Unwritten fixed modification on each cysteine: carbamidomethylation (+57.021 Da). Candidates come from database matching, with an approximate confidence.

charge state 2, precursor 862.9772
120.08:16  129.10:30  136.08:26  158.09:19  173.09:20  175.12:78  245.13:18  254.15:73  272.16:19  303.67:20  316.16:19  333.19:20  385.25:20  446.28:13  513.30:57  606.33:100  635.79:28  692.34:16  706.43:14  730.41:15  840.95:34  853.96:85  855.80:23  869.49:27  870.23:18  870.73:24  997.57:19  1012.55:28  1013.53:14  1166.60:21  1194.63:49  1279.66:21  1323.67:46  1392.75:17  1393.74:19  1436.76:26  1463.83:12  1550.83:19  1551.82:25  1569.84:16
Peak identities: [(175.12, "y1 +R"), (333.19, "y3 +AS"), (446.28, "y4 +L"), (706.43, "y6 +FL"), (869.49, "y7 +Y"), (513.30, "y8(2+) +R"), (606.33, "y10(2+) +GE"), (173.09, "b2 +AT"), (272.16, "b3 +V"), (385.25, "b4 +I"), (1166.60, "b10"), (1279.66, "b11 +L"), (1392.75, "b12 +L"), (1550.83, "b14 +AS"), (158.09, "y1-NH3"), (245.13, "y2-NH3"), (316.16, "y3-NH3"), (1194.63, "y10-NH3"), (1323.67, "y11-NH3"), (1436.76, "y12-NH3"), (254.15, "b3-H2O"), (853.96, "precursor-H2O(2+)"), (120.08, "F immonium"), (136.08, "Y immonium"), (1393.74, "b12+i"), (1551.82, "b14+i")]
Proposed peptides:
1. ATVIEGERYFLLASR [high]
PTMs: none
Monoisotopic mass: 1723.9257 Da
Mass error: +8.2 ppm
Intensity explained: 74%
Cleavages seen: 11 of 14
Observed mass: 1723.940 Da
Order not fixed by the main ion series: A1-T2, G6-E7, A13-S14

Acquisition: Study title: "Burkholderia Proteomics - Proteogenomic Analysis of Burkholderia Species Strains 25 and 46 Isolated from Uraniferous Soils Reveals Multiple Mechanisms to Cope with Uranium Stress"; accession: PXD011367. The biological material was derived from Burkholderia sp. H5.7(2011). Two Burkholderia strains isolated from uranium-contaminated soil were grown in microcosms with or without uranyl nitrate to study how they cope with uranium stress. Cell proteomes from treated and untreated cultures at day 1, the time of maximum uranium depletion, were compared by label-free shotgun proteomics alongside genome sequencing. Conditions of this sample: strain: SRS-46; genome: SAMN08567954; material: cells; treatment: uranyl nitrate; dose: 1000 µM uranium; time: 1 day; medium: 4 M medium with 0.04% yeast extract. Protease used: trypsin. The peptides were measured on Q Exactive.